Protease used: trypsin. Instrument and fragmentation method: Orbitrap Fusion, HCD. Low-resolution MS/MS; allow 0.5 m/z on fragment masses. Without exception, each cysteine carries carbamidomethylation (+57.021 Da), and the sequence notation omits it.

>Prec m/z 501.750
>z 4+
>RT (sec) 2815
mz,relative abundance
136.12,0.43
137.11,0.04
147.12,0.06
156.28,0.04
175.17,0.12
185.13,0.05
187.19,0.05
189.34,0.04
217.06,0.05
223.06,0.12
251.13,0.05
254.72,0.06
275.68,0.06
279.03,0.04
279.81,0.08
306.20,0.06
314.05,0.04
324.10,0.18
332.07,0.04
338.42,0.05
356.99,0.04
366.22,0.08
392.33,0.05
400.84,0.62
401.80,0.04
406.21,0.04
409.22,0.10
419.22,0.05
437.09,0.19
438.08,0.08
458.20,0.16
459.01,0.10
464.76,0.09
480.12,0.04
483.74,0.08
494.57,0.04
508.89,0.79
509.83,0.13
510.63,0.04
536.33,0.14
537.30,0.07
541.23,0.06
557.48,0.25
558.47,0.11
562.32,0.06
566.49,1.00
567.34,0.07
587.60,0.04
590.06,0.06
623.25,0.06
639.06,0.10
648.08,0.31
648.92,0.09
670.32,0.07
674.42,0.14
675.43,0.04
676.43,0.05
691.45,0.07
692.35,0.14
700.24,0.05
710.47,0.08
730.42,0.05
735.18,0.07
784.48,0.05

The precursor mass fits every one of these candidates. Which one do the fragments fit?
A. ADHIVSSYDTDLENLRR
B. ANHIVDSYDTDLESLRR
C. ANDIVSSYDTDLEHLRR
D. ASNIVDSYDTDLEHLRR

It's A: ADHIVSSYDTDLENLRR. The counts of b and y ions that match are 20 for A, 5 for B, 3 for C and 3 for D.

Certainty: 0.99
Identified fragments: 136.12 (Imm-Y) | 175.17 (y1) | 187.19 (b2) | 306.20 (b3-18) | 324.10 (b3) | 400.84 (y6^2) | 409.22 (a4) | 419.22 (b4-18) | 437.09 (b4 or b8^2) | 458.20 (y7^2) | 508.89 (y8^2) | 536.33 (b5) | 537.30 (b5 M+1) | 557.48 (y9-18^2) | 566.49 (y9^2) | 623.25 (b6) | 639.06 (y10-18^2 or y16-18^3) | 648.08 (y10^2) | 691.45 (y11^2) | 692.35 (b7-18) | 710.47 (b7) | 784.48 (y13^2)